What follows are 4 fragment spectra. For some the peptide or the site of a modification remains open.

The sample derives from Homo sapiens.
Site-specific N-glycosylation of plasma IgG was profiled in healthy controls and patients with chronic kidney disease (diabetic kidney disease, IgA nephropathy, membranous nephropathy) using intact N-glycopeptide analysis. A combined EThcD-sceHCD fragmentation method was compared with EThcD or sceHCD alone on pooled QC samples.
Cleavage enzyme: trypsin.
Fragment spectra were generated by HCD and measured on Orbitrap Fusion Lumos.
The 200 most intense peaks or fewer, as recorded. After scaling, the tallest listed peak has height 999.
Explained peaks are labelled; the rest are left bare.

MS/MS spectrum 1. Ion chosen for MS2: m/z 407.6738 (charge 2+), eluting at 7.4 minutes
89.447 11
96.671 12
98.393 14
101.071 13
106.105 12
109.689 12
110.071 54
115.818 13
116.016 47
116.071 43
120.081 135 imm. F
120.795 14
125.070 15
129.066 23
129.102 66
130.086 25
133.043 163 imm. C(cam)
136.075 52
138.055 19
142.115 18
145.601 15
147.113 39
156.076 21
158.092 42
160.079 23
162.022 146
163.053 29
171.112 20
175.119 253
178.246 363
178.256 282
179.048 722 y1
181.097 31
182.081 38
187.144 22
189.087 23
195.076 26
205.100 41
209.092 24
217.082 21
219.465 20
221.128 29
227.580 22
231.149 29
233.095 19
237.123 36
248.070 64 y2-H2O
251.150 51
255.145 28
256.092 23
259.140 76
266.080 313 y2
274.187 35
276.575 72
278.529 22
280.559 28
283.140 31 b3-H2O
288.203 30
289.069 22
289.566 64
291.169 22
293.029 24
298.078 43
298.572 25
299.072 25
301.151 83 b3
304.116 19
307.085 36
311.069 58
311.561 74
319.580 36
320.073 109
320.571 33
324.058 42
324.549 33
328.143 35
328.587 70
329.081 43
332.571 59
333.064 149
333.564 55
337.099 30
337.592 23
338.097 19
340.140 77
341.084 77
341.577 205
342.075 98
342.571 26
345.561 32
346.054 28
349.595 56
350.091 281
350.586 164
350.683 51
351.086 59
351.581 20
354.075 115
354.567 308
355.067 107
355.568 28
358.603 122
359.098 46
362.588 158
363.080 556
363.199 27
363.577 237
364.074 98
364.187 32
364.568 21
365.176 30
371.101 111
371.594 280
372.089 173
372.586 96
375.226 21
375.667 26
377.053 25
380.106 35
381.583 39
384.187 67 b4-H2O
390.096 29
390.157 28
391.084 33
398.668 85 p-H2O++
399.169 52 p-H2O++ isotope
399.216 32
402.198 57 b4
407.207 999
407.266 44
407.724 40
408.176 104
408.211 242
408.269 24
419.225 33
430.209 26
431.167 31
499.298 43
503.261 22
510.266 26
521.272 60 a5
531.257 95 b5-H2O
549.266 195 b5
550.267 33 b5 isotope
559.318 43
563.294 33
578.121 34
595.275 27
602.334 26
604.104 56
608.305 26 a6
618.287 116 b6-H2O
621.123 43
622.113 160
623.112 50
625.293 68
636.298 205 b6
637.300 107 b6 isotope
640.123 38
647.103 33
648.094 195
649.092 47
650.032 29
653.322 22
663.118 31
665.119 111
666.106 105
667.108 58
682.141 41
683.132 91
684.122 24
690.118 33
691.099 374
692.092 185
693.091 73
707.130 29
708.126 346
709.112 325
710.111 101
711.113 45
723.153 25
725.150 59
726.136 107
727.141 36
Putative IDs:
#1 KGDTFSC[Carbamidomethyl], probability 90%
Molecular formula: C33H51N9O13S | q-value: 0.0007 | Order not shown by the fragments: K1-D3

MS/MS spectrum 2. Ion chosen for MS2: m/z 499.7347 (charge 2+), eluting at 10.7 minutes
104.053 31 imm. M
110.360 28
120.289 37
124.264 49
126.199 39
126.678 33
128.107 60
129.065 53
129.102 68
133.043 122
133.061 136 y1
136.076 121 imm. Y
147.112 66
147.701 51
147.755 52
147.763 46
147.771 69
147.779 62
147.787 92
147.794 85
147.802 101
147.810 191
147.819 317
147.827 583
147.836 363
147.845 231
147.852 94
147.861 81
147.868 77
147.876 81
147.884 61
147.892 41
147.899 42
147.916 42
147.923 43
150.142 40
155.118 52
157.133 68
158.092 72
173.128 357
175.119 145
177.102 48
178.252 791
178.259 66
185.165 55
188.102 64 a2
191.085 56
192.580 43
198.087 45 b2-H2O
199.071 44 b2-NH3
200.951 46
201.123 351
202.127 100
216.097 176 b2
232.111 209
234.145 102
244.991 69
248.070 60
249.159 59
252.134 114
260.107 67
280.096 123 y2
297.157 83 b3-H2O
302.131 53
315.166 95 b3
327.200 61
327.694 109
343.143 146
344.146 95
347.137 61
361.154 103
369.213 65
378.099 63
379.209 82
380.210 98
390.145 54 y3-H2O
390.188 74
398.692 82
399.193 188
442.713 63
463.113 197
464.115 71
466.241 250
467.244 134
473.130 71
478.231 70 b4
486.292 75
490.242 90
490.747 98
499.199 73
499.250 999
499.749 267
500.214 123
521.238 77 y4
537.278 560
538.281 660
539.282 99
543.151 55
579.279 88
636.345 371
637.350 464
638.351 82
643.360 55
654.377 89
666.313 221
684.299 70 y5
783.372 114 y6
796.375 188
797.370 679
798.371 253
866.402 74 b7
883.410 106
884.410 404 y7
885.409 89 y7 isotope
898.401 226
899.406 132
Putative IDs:
#1 NTVYLQM[Oxidation]N, probability 75%
#2 something unlisted, probability 25%

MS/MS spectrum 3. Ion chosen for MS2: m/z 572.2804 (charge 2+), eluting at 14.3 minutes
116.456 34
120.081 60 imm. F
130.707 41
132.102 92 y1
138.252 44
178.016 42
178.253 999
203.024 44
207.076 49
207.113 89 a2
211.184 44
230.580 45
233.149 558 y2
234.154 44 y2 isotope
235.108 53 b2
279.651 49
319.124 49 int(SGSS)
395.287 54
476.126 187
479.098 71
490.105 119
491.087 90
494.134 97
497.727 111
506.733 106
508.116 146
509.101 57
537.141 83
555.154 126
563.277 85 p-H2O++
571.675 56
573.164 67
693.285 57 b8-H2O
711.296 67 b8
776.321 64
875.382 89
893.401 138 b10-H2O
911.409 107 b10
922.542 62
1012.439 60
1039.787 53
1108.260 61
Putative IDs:
#1 FSGSSSGTTVTL, probability 85%
#2 something unlisted, probability 15%
Molecular formula: C48H78N12O20 | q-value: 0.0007 | Order not shown by the fragments: F1-S2, G3-T8, T9-V10

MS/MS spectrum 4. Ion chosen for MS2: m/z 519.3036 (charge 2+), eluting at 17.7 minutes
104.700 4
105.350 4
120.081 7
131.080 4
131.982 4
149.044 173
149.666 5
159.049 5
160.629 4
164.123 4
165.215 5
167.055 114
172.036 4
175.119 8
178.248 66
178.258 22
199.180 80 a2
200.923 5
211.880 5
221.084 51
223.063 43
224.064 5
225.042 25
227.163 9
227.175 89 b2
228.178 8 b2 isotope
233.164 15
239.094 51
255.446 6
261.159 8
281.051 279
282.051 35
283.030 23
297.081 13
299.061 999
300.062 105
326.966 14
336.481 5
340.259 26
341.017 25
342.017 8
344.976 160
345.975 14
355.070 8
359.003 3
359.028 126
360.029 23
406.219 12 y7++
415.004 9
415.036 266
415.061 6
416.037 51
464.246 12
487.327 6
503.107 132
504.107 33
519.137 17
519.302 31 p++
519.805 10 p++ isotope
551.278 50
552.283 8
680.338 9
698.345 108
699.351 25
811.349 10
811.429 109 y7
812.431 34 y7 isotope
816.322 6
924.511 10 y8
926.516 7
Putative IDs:
#1 ILHLLTQEA, probability 40%
#2 something unlisted, probability 60%